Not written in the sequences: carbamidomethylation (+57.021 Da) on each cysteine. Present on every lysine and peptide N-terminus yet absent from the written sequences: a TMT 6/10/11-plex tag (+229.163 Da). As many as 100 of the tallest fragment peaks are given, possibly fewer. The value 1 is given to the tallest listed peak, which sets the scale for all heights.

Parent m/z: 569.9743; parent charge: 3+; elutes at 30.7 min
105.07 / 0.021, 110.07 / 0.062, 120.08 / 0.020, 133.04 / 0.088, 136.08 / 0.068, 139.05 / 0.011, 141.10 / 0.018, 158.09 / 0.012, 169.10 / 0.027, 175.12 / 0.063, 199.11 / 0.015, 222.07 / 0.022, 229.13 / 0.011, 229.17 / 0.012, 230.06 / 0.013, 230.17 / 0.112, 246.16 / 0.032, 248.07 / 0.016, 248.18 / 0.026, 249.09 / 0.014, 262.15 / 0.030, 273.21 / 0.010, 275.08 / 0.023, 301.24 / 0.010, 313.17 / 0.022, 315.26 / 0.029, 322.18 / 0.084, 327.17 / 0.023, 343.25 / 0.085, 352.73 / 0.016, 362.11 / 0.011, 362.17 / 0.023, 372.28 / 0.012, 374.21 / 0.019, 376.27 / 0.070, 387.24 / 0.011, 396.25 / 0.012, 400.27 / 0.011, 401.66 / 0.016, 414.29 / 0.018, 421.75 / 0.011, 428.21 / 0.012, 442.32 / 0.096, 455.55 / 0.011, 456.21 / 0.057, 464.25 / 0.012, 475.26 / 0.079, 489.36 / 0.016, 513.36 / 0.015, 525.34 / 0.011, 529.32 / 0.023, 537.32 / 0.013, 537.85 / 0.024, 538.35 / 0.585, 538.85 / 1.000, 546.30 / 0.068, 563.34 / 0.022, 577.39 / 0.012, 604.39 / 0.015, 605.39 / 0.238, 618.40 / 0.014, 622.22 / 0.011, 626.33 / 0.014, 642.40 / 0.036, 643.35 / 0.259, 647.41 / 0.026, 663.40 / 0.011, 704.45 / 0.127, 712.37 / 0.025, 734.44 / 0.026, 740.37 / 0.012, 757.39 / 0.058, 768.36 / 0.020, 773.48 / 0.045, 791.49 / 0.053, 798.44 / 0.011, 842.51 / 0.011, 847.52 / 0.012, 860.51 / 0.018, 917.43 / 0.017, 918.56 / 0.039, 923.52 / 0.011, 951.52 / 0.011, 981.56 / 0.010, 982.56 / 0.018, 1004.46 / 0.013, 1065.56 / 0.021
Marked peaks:
175.12: y1 +R
246.16: y2 +A
374.21: y3 +Q
475.26: y4 +T
546.30: y5 +A
643.35: y6 +P
322.18: y6(2+)
757.39: y7 +N
917.43: y8 +C
1004.46: y9 +S
343.25: b1 +I
442.32: b2 +V
605.39: b3 +Y
704.45: b4 +V
791.49: b5 +S
951.52: b6 +C
1065.56: b7 +N
158.09: y1-17
229.13: y2-17
626.33: y6-17
313.17: y6-18(2+)
740.37: y7-17
773.48: b5-18
315.26: a1
577.39: a3
923.52: a6
362.11: internal SCN
133.04: immonium C(cam)
136.08: immonium Y
230.17: whole tag
Possible sequences:
* IVYVSCNPATQAR [99%]
Chemical formula: C71[13C]4H123N20[15N]O22S | Calculated mass: 1706.8977 Da | Precursor error: +2.0 ppm | Cleavages seen: 12 of 12 | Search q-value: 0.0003 | Precursor neutral mass: 1706.901 Da

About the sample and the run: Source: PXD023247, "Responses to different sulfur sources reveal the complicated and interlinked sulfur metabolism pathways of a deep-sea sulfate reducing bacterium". Sample species: Oceanidesulfovibrio marinus. The sample: run type: fraction series; strain: CS1; material: cells. Peptides were generated by digestion with trypsin. The measurements used Q Exactive Plus as the mass spectrometer and HCD for fragmentation.